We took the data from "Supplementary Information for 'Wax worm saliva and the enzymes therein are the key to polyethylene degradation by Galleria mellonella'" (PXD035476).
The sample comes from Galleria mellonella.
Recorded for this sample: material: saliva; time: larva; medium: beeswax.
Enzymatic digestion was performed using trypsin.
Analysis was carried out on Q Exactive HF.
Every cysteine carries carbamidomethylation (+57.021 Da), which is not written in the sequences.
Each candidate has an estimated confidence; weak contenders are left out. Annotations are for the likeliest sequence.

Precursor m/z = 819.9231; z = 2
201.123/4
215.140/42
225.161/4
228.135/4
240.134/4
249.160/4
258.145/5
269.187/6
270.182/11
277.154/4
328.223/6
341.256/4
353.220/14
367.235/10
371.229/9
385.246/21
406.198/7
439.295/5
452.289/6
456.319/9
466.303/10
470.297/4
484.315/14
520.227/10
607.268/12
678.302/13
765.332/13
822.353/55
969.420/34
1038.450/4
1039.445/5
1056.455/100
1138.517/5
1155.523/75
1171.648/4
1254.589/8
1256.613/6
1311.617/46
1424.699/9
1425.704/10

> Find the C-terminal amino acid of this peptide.
R, arginine.

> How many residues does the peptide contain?
Length: 16 residues.

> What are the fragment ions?
1056.455 = y10 | 1155.523 = y11 | 822.353 = y8 | 1311.617 = y13 | 215.140 = b2 | 969.420 = y9 | 385.246 = b4 | 484.315 = b5 | 678.302 = y6 | 765.332 = y7 | 607.268 = y5 | 270.182 = int IGV | 1425.704 = y14 13C | 520.227 = y4 | 466.303 = b5-H2O | 367.235 = b4-H2O | 456.319 = a5 | 1424.699 = y14 | 1254.589 = y12 | 328.223 = b3 | 1038.450 = y10-H2O

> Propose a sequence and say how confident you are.
TLIGVVSFGSASGCQR
Probability: 99%

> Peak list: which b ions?
b2, b3, b4 and b5.